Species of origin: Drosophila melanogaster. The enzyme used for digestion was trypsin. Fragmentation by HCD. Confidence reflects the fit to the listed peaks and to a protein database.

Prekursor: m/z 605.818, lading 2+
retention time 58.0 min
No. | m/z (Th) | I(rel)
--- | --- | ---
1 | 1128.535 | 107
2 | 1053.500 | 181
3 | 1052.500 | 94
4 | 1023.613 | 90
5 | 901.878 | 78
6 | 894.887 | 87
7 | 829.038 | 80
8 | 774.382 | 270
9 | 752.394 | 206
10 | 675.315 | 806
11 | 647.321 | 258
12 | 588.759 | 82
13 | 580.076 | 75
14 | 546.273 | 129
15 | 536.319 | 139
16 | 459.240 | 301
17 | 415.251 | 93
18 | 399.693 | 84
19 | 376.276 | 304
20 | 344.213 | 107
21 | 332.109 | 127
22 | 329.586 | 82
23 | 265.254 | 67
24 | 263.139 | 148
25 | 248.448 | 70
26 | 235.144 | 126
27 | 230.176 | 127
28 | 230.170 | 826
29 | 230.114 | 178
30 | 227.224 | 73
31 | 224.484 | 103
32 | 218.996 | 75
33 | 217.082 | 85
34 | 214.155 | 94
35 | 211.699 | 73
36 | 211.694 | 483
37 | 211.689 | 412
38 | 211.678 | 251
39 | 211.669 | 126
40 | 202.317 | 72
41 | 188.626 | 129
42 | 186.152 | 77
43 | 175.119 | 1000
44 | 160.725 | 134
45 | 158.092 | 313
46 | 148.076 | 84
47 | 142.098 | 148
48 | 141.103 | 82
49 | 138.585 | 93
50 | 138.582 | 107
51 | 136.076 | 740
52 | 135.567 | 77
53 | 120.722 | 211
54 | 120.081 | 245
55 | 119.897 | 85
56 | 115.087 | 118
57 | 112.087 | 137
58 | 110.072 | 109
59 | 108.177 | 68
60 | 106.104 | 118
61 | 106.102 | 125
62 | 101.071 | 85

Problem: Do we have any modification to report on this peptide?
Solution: Yes, the peptide carries a TMT 6/10/11-plex tag on the N-terminus.

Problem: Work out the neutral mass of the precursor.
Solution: Multiplying (m/z − 1.00728) by 2 gives a neutral mass of 1209.621 Da.

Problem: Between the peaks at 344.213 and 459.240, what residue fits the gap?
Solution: Peak-to-peak difference 115.027; matches aspartate (D), residue mass 115.027.

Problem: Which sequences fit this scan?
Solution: (+229.16)-NDSEVYVR, 0.99

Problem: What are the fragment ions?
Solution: 112.09 (imm(R-NH3)), 136.08 (imm(Y)), 158.09 (y(1)-NH3+), 175.12 (y(1)+), 230.17 (cleaved tag), 332.11 (internal DSE), 344.21 (b(1)+), 459.24 (b(2)+), 536.32 (y(4)+), 546.27 (b(3)+), 647.32 (a(4)+), 675.32 (b(4)+), 752.39 (y(6)+), 774.38 (b(5)+)

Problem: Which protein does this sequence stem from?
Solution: Integrator complex assembly factor Brat1 (Brat1, Q9VDE8), residues 643 to 650.

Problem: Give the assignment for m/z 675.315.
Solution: Assignment for m/z 675.315: b(4)+, i.e. the first 4 residues (NDSE), charge 1+.

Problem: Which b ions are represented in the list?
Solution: b1, b2, b3, b4 and b5.

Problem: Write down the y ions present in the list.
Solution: y1, y4 and y6.